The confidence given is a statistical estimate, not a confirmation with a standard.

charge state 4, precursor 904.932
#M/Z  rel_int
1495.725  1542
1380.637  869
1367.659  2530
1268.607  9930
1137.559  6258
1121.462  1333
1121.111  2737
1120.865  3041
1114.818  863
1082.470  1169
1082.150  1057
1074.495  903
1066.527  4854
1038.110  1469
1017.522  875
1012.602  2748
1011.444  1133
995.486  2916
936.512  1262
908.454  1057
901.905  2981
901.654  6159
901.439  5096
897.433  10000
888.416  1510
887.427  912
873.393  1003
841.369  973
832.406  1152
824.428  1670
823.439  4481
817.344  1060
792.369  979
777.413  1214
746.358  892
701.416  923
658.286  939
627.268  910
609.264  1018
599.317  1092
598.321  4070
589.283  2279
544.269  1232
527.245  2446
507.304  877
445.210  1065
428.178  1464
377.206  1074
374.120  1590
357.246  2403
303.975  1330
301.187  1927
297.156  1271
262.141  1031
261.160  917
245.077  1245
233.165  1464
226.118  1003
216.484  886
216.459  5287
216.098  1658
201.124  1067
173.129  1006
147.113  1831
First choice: DEEFPAQPGEEDVASTGTESQAESIPTIVSITPGK
Reliability: low
Precursor neutral mass: 3615.699 Da
Identified fragments: 1012.602 [y10] | 301.187 [y3] | 147.113 [y1] | 374.120 [b3] | 245.077 [b2] | 817.344 [b7] | 701.416 [y7]

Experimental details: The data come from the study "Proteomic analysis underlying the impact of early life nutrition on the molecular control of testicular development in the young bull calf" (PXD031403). Organism(s): Bos taurus. Proteins were subjected to digestion with trypsin. Acquired on Q Exactive with HCD.